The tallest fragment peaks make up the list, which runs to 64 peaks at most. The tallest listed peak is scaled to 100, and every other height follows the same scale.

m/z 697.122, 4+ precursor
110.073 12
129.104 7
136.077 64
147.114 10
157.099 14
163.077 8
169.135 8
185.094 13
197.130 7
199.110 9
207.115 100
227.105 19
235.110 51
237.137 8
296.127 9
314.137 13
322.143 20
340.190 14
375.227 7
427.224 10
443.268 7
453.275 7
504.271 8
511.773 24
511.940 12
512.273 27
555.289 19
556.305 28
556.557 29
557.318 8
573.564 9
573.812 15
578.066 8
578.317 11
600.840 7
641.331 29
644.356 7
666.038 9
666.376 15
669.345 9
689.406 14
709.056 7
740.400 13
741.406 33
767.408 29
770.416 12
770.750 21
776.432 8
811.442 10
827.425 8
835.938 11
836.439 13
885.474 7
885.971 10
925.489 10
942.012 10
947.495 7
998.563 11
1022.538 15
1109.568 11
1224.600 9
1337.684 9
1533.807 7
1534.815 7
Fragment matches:
ion	m/z
y1 +K	147.114
y3 +VE	375.227
y4 +E	504.271
y5 +H	641.331
y6 +V	740.400
y7 +A	811.442
y8 +N	925.489
y9 +P	1022.538
y9++	511.773
y10 +S	1109.568
y10++	555.289
y11 +D	1224.600
y12 +L	1337.684
y12++	669.345
y14 +PV	1533.807
y14++	767.408
y14+++	511.940
y15++ +H	835.938
y16++ +V	885.474
y17++ +I	942.012
y18++ +L	998.563
y18+++	666.038
y19+++ +E	709.056
y20+++ +P	741.406
y21+++ +S	770.416
y1-H2O	129.104
y15-NH3++	827.425
b12-NH3++	666.376
int(SP-CO)	157.099
int(PV-CO)	169.135
int(SP)	185.094
int(PV)	197.130
int(PE-CO)	199.110
int(AY-CO)	207.115
int(PE)	227.105
int(AY)	235.110
int(VH)	237.137
int(SPE-H2O)	296.127
int(SPE)	314.137
int(AYS)	322.143
int(PEL)	340.190
int(SPEL)	427.224
int(PELI)	453.275
int(PVLDS)	512.273
int(PELIVH)	689.406
imm(H)	110.073
imm(Y)	136.077
y21+++ isotope	770.750
y15++ isotope	836.439
y16++ isotope	885.971
y14 isotope	1534.815
Match: IKAYSPELIVHPVLDSPNAVHEVEK isolated at M+1 (confidence 90%)
Modifications: none | Chemical formula: C127H202N32O38 | Explained intensity: 85% | From protein: ATP-dependent (S)-NAD(P)H-hydrate dehydratase (NAXD, Q8IW45) | Protein positions: 116-140 | Species: Homo sapiens

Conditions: Material from Homo sapiens was analysed. Fragmentation technique: HCD.